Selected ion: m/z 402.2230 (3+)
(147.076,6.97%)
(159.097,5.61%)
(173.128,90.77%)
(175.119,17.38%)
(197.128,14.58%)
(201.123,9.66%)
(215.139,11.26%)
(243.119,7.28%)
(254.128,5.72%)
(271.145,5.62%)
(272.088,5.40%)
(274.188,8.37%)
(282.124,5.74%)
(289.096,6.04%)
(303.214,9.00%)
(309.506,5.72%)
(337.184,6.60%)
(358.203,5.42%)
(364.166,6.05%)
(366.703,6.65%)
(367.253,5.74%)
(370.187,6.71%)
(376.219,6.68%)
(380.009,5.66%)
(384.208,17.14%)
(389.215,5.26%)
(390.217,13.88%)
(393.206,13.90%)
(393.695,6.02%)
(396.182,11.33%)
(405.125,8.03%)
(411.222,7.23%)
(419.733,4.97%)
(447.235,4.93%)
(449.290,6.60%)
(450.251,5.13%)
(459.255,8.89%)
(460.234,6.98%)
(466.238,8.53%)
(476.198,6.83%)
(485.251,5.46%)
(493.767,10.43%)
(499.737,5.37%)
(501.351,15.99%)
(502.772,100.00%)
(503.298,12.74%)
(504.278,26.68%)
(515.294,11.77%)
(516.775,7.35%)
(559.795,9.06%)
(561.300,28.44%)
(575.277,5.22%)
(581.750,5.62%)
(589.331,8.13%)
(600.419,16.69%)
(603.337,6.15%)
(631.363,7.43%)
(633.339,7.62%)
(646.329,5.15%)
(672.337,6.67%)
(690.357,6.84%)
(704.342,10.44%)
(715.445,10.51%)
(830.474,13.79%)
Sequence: SISSDDVVVKR, almost certain, 99%
Mods: none
Chemical formula: C50H89N15O19
Monoisotopic mass: 1203.6459 Da
Matched intensity: 43%
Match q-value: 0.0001
Protein: HEAT repeat-containing protein (TGME49_289080, S8GHH0)
Taxon: Toxoplasma gondii
Order not shown by the fragments: S1-I2
Interpreted peaks: 173.128: a2 | 175.119: y1 | 201.123: b2 | 303.214: y2 | 405.125: SSDD internal | 450.251: y8-18^2 | 459.255: y8^2 | 493.767: y9-18^2 | 501.351: y4 | 502.772: y9^2 | 600.419: y5 | 715.445: y6 | 830.474: y7

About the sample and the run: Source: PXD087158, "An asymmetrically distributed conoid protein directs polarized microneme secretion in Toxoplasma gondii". The sample is from Toxoplasma gondii ME49. Recorded for this sample: extract: streptavidin enrichment of biotinylated proteins, in-gel tryptic digest. The peptides result from digestion with trypsin.